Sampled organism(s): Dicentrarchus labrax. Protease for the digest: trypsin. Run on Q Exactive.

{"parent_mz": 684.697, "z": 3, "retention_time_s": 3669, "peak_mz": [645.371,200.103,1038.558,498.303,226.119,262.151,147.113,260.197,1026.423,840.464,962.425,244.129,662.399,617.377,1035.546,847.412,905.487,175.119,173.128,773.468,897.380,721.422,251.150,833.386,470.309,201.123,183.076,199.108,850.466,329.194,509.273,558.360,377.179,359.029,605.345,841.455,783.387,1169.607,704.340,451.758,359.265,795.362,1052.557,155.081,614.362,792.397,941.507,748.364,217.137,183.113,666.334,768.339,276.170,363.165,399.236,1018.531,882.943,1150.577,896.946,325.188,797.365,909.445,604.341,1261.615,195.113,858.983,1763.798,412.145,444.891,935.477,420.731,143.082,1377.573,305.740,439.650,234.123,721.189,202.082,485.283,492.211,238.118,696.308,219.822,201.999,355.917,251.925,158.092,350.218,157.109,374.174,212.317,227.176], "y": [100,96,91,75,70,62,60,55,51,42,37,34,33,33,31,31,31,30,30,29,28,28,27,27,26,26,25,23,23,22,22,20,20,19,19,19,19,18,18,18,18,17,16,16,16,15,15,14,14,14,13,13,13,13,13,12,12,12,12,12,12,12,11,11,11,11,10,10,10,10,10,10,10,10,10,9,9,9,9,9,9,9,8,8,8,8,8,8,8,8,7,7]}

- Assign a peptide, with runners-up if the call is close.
  RELVFKEDGQEYAQVIK (near certain)

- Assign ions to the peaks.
  y1 at 147.113; y2 at 260.197; y3 at 359.265; int. YAQ at 363.165; b3 at 399.236; b7^2 at 451.758; a4 at 470.309; int. QEYA at 492.211; b4 at 498.303; b8^2 at 509.273; y5 at 558.360; a5 at 617.377; b5 at 645.371; b11^2 at 666.334; y6 at 721.422; b6 at 773.468; b13^2 at 783.387; b14^2 at 847.412; y7 at 850.466; b15^2 at 896.946; y9 at 1035.546; y10 at 1150.577; y11-H2O at 1261.615